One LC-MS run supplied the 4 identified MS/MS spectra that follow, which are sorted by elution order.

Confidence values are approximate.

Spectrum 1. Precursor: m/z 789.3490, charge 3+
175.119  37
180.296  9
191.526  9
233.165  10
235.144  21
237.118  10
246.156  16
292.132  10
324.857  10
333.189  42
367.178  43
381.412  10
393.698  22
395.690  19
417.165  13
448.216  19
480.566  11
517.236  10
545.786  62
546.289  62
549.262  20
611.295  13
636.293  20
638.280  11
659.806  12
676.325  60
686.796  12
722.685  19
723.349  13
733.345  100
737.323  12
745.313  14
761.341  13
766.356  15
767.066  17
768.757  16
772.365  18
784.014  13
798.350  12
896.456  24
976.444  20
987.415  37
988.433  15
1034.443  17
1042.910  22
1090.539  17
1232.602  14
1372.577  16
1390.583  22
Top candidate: EGLASHPGPEDGADGWGPSTN(+0.98)SAR, highly likely
PTMs: deamidation on N21 | Mass error: +1.9 ppm
Ion assignments:
175.119  37 (y1)
180.296  9 (?)
191.526  9 (?)
233.165  10 (?)
235.144  21 (?)
237.118  10 (?)
246.156  16 (y2)
292.132  10 (?)
324.857  10 (?)
333.189  42 (y3)
367.178  43 (y7++)
381.412  10 (?)
393.698  22 (?)
395.690  19 (y8++)
417.165  13 (?)
448.216  19 (y4)
480.566  11 (?)
517.236  10 (y10++)
545.786  62 (?)
546.289  62 (?)
549.262  20 (y5)
611.295  13 (?)
636.293  20 (y6)
638.280  11 (?)
659.806  12 (?)
676.325  60 (?)
686.796  12 (b15-H2O++)
722.685  19 (?)
723.349  13 (?)
733.345  100 (y7)
737.323  12 (?)
745.313  14 (?)
761.341  13 (?)
766.356  15 (?)
767.066  17 (?)
768.757  16 (?)
772.365  18 (y8-H2O)
784.014  13 (?)
798.350  12 (?)
896.456  24 (?)
976.444  20 (y9)
987.415  37 (?)
988.433  15 (?)
1034.443  17 (?)
1042.910  22 (?)
1090.539  17 (?)
1232.602  14 (?)
1372.577  16 (b15-H2O)
1390.583  22 (b15)

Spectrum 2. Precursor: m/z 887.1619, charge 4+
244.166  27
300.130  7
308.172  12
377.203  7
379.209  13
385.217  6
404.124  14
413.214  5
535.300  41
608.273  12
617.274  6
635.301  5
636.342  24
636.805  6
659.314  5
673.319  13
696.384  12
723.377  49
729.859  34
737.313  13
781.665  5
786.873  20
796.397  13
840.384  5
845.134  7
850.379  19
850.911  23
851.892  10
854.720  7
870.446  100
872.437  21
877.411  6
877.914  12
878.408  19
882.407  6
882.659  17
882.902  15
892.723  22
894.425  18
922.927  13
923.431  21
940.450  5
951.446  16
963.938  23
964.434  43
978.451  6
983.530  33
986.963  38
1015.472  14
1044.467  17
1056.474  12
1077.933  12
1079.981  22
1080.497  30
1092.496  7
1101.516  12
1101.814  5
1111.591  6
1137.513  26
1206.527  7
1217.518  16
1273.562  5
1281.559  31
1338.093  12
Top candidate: LGHAGGNQSDASHLLNQSGGAGEDC(+57.02)QIFSTPGHPK isolated at M+1, highly likely; or LGHAGGNQSDASHLLNQSGGAGEDC(+57.02)Q(+0.98)IFSTPGHPK, less likely
PTMs: carbamidomethylation on C25
Ion assignments (first sequence):
244.166  27 (y2)
300.130  7 (int(GNQ))
308.172  12 (b3)
377.203  7 (?)
379.209  13 (b4)
385.217  6 (?)
404.124  14 (int(DC(+57.02)Q))
413.214  5 (?)
535.300  41 (y5)
608.273  12 (?)
617.274  6 (?)
635.301  5 (?)
636.342  24 (y6)
636.805  6 (?)
659.314  5 (?)
673.319  13 (b14++)
696.384  12 (?)
723.377  49 (y7)
729.859  34 (b15++)
737.313  13 (?)
781.665  5 (?)
786.873  20 (b16++)
796.397  13 (?)
840.384  5 (?)
845.134  7 (?)
850.379  19 (?)
850.911  23 (b17++)
851.892  10 (?)
854.720  7 (?)
870.446  100 (y8)
872.437  21 (?)
877.411  6 (?)
877.914  12 (?)
878.408  19 (?)
882.407  6 (prec-H2O++++)
882.659  17 (prec-NH3++++)
882.902  15 (prec-NH3++++ 13C)
892.723  22 (?)
894.425  18 (b18++)
922.927  13 (b19++)
923.431  21 (b19++ 13C)
940.450  5 (?)
951.446  16 (b20++)
963.938  23 (?)
964.434  43 (?)
978.451  6 (b21-NH3++)
983.530  33 (y9)
986.963  38 (b21++)
1015.472  14 (b22++)
1044.467  17 (?)
1056.474  12 (?)
1077.933  12 (?)
1079.981  22 (b23++)
1080.497  30 (?)
1092.496  7 (?)
1101.516  12 (?)
1101.814  5 (?)
1111.591  6 (y10)
1137.513  26 (b24++)
1206.527  7 (?)
1217.518  16 (b25++)
1273.562  5 (?)
1281.559  31 (b26++)
1338.093  12 (b27++)

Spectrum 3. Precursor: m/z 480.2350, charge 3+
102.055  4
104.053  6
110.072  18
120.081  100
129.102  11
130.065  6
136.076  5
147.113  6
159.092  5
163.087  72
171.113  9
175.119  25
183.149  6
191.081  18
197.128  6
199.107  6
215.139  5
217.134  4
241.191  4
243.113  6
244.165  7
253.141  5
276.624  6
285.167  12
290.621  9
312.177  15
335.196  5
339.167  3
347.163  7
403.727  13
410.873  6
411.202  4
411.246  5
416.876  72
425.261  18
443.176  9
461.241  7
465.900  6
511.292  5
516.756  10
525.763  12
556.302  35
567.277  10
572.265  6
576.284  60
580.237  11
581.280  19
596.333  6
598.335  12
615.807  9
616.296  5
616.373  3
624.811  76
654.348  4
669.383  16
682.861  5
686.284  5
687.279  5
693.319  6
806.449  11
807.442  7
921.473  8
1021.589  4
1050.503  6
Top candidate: (+43.01)-FPTEDHLMIHR, almost certain
PTMs: carbamylation on the N-terminus | Mass error: +0.6 ppm
Ion assignments:
102.055  4 (immonium E)
104.053  6 (immonium M)
110.072  18 (immonium H)
120.081  100 (immonium F)
129.102  11 (?)
130.065  6 (?)
136.076  5 (?)
147.113  6 (?)
159.092  5 (?)
163.087  72 (a1)
171.113  9 (int(PT-CO))
175.119  25 (y1)
183.149  6 (?)
191.081  18 (b1)
197.128  6 (?)
199.107  6 (int(PT))
215.139  5 (?)
217.134  4 (?)
241.191  4 (?)
243.113  6 (?)
244.165  7 (?)
253.141  5 (?)
276.624  6 (?)
285.167  12 (?)
290.621  9 (?)
312.177  15 (y2)
335.196  5 (y5++)
339.167  3 (?)
347.163  7 (?)
403.727  13 (y6++)
410.873  6 (?)
411.202  4 (?)
411.246  5 (?)
416.876  72 (y10+++)
425.261  18 (y3)
443.176  9 (int(PTED))
461.241  7 (y7++)
465.900  6 (?)
511.292  5 (?)
516.756  10 (y8-H2O++)
525.763  12 (y8++)
556.302  35 (y4)
567.277  10 (y9-H2O++)
572.265  6 (?)
576.284  60 (y9++)
580.237  11 (int(PTEDH))
581.280  19 (?)
596.333  6 (?)
598.335  12 (?)
615.807  9 (y10-H2O++)
616.296  5 (y10-NH3++)
616.373  3 (?)
624.811  76 (y10++)
654.348  4 (?)
669.383  16 (y5)
682.861  5 (?)
686.284  5 (?)
687.279  5 (?)
693.319  6 (int(PTEDHL))
806.449  11 (y6)
807.442  7 (?)
921.473  8 (y7)
1021.589  4 (?)
1050.503  6 (y8)

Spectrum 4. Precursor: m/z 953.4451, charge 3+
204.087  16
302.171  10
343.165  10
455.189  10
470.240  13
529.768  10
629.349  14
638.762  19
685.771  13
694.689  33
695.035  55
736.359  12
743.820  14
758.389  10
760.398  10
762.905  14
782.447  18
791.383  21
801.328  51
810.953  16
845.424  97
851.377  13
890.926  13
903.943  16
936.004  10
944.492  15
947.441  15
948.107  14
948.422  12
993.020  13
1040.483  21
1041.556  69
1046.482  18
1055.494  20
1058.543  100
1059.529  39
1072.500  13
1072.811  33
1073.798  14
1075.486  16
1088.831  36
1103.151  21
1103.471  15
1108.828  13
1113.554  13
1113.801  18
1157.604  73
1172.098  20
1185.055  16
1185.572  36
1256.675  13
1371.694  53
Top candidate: TESHVNC(+57.02)QESSQVDVVNVSEGFHLR isolated at M+1, highly likely
PTMs: carbamidomethylation on C7
Ion assignments:
204.087  16 (?)
302.171  10 (?)
343.165  10 (?)
455.189  10 (b4)
470.240  13 (?)
529.768  10 (y9++)
629.349  14 (y5)
638.762  19 (?)
685.771  13 (b12-NH3++)
694.689  33 (?)
695.035  55 (?)
736.359  12 (?)
743.820  14 (b13++)
758.389  10 (y6)
760.398  10 (?)
762.905  14 (?)
782.447  18 (?)
791.383  21 (?)
801.328  51 (b14++)
810.953  16 (?)
845.424  97 (y7)
851.377  13 (?)
890.926  13 (?)
903.943  16 (?)
936.004  10 (?)
944.492  15 (y8)
947.441  15 (prec-NH3+++)
948.107  14 (?)
948.422  12 (b17-H2O++)
993.020  13 (?)
1040.483  21 (?)
1041.556  69 (?)
1046.482  18 (?)
1055.494  20 (?)
1058.543  100 (y9)
1059.529  39 (?)
1072.500  13 (?)
1072.811  33 (?)
1073.798  14 (?)
1075.486  16 (?)
1088.831  36 (?)
1103.151  21 (?)
1103.471  15 (?)
1108.828  13 (?)
1113.554  13 (?)
1113.801  18 (?)
1157.604  73 (y10)
1172.098  20 (?)
1185.055  16 (?)
1185.572  36 (?)
1256.675  13 (y11)
1371.694  53 (y12)

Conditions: Taxon: Homo sapiens. Sample conditions: strain: U2OS; treatment: hydroxyurea; time: 2 h; extract: His10-SUMO-2 conjugate purification (denaturing). The peptides come from proteins digested with trypsin. Fragmentation | HCD.